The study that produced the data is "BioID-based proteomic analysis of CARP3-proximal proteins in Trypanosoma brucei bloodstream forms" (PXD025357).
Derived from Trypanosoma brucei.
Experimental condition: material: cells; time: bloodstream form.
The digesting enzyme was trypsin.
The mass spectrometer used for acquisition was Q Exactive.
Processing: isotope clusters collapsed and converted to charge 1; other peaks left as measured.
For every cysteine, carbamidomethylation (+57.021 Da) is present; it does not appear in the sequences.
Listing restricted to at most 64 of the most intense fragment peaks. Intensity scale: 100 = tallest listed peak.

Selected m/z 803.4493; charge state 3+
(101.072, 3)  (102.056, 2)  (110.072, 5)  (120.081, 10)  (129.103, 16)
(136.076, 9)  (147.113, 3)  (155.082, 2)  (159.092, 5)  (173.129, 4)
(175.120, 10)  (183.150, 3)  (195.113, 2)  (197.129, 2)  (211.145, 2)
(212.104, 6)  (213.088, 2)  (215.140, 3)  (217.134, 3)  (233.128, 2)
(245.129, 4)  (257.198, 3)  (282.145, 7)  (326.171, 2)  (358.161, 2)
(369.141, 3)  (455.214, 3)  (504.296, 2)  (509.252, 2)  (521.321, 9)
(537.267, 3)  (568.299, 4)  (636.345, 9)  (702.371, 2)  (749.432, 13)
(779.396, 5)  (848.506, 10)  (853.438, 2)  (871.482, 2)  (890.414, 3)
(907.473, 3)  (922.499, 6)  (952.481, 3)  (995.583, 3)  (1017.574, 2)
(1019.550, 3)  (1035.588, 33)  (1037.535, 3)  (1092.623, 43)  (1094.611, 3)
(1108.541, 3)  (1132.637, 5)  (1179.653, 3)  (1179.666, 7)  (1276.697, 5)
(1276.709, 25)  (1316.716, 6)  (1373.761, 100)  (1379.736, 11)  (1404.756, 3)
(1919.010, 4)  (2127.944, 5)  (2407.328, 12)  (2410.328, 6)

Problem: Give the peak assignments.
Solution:
102.056	immonium E
120.081	immonium F
129.103	b2 2+
175.120	y1
183.150	int(PL-CO)
195.113	int(PP)
211.145	int(PL)
212.104	int(PN)
217.134	y3-NH3 2+
245.129	int(PF)
257.198	b2
282.145	int(PPS)
326.171	int(PLD)
358.161	int(LDE)
455.214	int(PLDE)
504.296	y4-NH3
521.321	y4
537.267	int(PNPLD)
568.299	int(PLDEL)
636.345	y5
749.432	y6
848.506	y7
922.499	b8
1017.574	b9-H2O
1035.588	b9
1092.623	y9
1132.637	b10
1179.653	y10
1276.709	y11
1316.716	b12
1373.761	y12

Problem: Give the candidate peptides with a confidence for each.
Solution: KKPNPLDELPPSPFVLDAFKR
Certainty: very strong, 99%

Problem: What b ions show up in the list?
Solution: b2, b8, b9, b10 and b12.

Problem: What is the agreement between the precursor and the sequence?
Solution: The calculated m/z comes out at 803.4494, for an error of -0.1 ppm.

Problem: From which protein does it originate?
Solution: Elongation factor 1 gamma, putative (Tb11.01.4750, Q382L7), residues 375 to 395 (not unique: other genes encoding it, 1).